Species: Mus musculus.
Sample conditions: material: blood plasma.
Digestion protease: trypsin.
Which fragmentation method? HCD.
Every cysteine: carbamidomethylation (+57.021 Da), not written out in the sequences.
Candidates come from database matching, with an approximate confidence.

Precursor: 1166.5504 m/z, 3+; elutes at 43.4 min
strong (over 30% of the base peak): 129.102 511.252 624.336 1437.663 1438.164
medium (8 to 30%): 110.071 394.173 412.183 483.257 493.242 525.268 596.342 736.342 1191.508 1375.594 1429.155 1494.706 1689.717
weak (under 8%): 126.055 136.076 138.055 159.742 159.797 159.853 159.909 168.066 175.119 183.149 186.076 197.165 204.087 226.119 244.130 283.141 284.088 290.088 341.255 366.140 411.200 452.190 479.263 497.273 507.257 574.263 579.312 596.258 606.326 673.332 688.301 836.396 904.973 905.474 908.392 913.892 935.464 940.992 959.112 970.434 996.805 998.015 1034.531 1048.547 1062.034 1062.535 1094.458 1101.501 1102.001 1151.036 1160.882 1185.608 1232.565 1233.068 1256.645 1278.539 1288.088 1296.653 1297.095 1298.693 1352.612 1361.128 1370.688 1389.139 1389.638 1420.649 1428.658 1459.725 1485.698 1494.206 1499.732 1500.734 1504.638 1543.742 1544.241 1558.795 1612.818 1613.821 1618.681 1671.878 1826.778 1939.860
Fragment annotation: 175.119 y_1, 736.342 y_6, 908.392 y_8, 1094.458 y_10, 1191.508 y_11, 596.258 y_11++, 1278.539 y_12, 1375.594 y_13, 688.301 y_13++, 1504.638 y_14, 1618.681 y_15, 1689.717 y_16, 1826.778 y_17, 913.892 y_17++, 1939.860 y_18, 970.434 y_18++, 1101.501 y_20++, 1151.036 y_21++, 1232.565 y_22++, 1389.139 y_25++, 1437.663 y_26++, 1494.206 y_27++, 1543.742 y_28++, 284.088 b_3, 412.183 b_4, 511.252 b_5, 624.336 b_6, 1034.531 b_10, 1296.653 b_12, 1459.725 b_13, 1558.795 b_14, 1671.878 b_15, 904.973 b_16++, 1062.034 b_19++, 1288.088 y_23-NH3++, 1428.658 y_26-H2O++, 1429.155 y_26-NH3++, 1485.698 y_27-NH3++, 394.173 b_4-H2O, 493.242 b_5-H2O, 606.326 b_6-H2O, 483.257 a_5, 596.342 a_6, 1160.882 precursor-NH3+++, 244.130 int. DK, 283.141 int. PGQ, 341.255 int. KVL, 411.200 int. PGQQ, 452.190 int. HANE, 574.263 int. PGQQY, 673.332 int. PGQQYV, 110.071 immonium H, 136.076 immonium Y, 905.474 b_16++ M+1, 1062.535 b_19++ M+1, 1102.001 y_20++ M+1, 1233.068 y_22++ M+1, 1389.638 y_25++ M+1, 1438.164 y_26++ M+1, 1494.706 y_27++ M+1, 1544.241 y_28++ M+1
Candidates, best first: {"AD(-18.01)DKVLPGQQYVYVLHANEPSPGEGDSNCVTR": "low", "ADD(-18.01)KVLPGQQYVYVLHANEPSPGEGDSNCVTR": "low"}
These differ only in where the modification sits.